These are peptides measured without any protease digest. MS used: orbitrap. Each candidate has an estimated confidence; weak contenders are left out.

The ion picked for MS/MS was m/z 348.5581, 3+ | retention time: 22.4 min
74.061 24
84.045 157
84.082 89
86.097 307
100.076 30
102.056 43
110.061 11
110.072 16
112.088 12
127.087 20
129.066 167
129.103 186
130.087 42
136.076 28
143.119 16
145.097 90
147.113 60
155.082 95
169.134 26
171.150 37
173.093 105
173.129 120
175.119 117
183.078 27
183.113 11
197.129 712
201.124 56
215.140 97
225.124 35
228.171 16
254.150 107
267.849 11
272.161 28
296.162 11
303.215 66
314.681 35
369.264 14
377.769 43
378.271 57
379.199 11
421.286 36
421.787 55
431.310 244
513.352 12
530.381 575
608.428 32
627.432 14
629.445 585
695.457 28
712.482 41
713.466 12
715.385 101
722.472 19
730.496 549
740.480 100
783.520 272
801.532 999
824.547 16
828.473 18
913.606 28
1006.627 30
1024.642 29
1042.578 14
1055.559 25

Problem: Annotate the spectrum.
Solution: 175.119 y1, 303.215 y2, 431.310 y3, 530.381 y4, 629.445 y5, 730.496 y6, 801.532 y7, 267.849 y7^3, 513.352 y4-NH3, 712.482 y6-H2O, 713.466 y6-NH3, 783.520 y7-H2O, 225.124 b2-H2O, 296.162 b3-H2O, 102.056 a1, 215.140 a2, 145.097 int. AT-CO, 155.082 int. AT-H2O, 173.093 int. AT, 173.129 int. TV-CO, 183.113 int. TV-H2O, 201.124 int. TV, 228.171 int. VK, 254.150 int. ATV-H2O, 272.161 int. ATV, 74.061 Imm-T, 84.045 Imm-E-H2O, 84.082 Imm-K-NH3, 86.097 Imm-L/I, 112.088 Imm-R-NH3

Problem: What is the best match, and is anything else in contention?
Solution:
1. EIATVVKKR 99%